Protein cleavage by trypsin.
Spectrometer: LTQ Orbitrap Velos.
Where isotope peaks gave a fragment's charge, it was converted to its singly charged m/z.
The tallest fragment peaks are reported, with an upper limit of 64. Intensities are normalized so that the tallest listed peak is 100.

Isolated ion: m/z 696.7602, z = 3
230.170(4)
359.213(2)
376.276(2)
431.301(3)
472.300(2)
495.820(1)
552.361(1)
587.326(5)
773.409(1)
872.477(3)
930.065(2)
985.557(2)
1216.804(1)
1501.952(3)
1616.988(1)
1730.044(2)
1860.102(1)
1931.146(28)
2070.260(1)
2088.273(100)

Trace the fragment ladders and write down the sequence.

Neutral mass 2087.259 Da (precursor m/z 696.7602, 3+).

y ladder, starting at 19.018 for water plus a proton, read from the C-terminus:
y1 376.276: +357.258 = K(+229.16)
y(n) 1216.804: +840.528 = residues left unassigned
y(n) 1501.952: +285.148 = tentatively E + R, or V + W, order unknown
y(n) 1616.988: +115.036 = D
Between the last y ion and the whole peptide (MH+): 471.28 = tentatively E + L/I, or N + Q, after taking off the terminal +229.16, order unknown

b fragments, read from the N-terminus, starting with one proton (1.007):
b1 359.213: +358.206 = E with the terminal +229.16
b2 472.300: +113.087 = L/I
b3 587.326: +115.026 = D
b4 773.409: +186.083 = W
b5 872.477: +99.068 = V
b6 985.557: +113.080 = L/I

Joining the ladders at b 985.557 and y 376.276: 727.44 = residues left unassigned

Reading, N- to C-terminus: (tmt)-ELDWVL[gap 727.44]K(tmt) (unresolved stretches are given as masses). Any L could be I.

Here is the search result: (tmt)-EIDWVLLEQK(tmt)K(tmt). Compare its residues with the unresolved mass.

727.44 = LEQK(tmt) (calculated 727.443)
Whole peptide: calculated 2087.260 Da, measured 2087.259.

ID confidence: near certain
Assignments:
  2088.273 parent
  587.326 b(3)
  230.170 whole tag
  431.301 y(3)^2
  872.477 b(5)
  1501.952 y(8)
  985.557 b(6)
  1730.044 y(10)
  359.213 b(1)
  376.276 y(1)
  472.300 b(2)
  773.409 b(4)
  1616.988 y(9)
  495.820 y(4)^2
  552.361 y(5)^2
  1216.804 y(6)